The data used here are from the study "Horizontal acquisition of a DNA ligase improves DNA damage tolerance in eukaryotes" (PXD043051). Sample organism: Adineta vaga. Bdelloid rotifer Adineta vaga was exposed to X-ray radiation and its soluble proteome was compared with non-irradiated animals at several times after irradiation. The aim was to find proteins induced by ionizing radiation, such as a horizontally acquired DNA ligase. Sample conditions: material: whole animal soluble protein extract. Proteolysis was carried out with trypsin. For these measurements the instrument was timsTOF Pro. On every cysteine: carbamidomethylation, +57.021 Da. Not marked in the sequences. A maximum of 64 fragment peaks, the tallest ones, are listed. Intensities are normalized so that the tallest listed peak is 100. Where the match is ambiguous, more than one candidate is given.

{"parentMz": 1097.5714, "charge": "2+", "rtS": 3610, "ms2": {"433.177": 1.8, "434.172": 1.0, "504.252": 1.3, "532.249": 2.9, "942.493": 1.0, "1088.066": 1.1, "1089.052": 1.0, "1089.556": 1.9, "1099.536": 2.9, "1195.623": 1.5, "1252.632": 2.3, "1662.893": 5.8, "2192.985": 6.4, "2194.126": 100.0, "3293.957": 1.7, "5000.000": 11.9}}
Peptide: MSDVVPSLLGPNSAATHTLQR, probability 0.60
Precursor neutral mass: 2193.128 Da
Fragment annotation:
1195.623  y(11)
1252.632  y(12)
1662.893  y(16)
433.177  b(4)
532.249  b(5)
942.493  b(9)
504.252  a(5)
1089.052  prec-NH3++
2194.126  prec
1089.556  prec-NH3++ isotope